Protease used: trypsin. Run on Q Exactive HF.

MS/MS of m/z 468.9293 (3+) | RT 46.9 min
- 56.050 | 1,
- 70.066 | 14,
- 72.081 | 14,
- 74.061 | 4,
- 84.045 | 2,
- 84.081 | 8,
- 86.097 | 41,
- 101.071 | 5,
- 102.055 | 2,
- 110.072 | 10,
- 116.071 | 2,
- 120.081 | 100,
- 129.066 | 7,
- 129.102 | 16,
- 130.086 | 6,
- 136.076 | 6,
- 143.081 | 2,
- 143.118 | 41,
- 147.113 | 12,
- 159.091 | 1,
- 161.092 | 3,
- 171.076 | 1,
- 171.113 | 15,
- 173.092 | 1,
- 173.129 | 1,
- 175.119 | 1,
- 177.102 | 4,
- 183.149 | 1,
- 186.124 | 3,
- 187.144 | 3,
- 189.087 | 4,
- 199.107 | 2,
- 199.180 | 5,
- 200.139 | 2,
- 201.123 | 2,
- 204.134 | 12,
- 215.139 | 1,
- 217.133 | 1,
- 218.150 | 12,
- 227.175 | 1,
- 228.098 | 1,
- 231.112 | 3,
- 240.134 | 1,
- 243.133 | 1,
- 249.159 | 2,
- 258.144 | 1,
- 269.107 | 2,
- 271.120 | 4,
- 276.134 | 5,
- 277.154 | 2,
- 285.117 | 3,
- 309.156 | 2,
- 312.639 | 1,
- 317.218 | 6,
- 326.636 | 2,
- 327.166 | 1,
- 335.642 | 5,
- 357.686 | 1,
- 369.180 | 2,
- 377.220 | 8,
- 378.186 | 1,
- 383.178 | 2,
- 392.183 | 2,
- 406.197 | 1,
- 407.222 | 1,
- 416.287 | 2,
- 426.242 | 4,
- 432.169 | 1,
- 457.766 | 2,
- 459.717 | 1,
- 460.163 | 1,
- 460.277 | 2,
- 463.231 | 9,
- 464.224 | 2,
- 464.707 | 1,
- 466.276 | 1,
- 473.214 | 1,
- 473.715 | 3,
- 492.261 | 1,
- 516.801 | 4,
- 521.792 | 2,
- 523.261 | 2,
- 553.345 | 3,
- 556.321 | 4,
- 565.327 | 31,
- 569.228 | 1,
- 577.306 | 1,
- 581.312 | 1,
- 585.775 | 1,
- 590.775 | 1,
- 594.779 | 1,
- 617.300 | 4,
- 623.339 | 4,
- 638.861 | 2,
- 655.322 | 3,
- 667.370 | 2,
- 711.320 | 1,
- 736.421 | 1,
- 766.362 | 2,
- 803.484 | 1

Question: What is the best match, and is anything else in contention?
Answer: AGFPTQHIHVIGK (prob. 0.99)

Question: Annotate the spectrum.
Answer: 70.066 = P immonium, 72.081 = V immonium, 74.061 = y1(2+), 84.045 = Q-NH3 immonium, 84.081 = K-NH3 immonium, 86.097 = L/I immonium, 101.071 = a2, 110.072 = H immonium, 120.081 = F immonium, 129.066 = b2, 129.102 = y1-H2O, 130.086 = y1-NH3, 143.118 = int(IG-CO), 147.113 = y1, 171.113 = int(IG), 186.124 = y2-H2O, 199.107 = int(PT), 204.134 = y2, 276.134 = b3, 309.156 = int(PTQ-H2O), 317.218 = y3, 327.166 = int(PTQ), 377.220 = y10(3+), 416.287 = y4, 426.242 = y11(3+), 457.766 = y8-NH3(2+), 464.224 = int(PTQH), 466.276 = y8(2+), 516.801 = y9(2+), 553.345 = y5, 556.321 = y10-H2O(2+), 565.327 = y10(2+), 577.306 = int(PTQHI), 638.861 = y11(2+), 667.370 = y12(2+), 803.484 = y7
Probably mixed in: HMYHTLYLEAK [z=3] - 218.150 = y2, 269.107 = b2, 432.169 = b3, 460.277 = y4, 569.228 = b4, 623.339 = y5, 736.421 = y6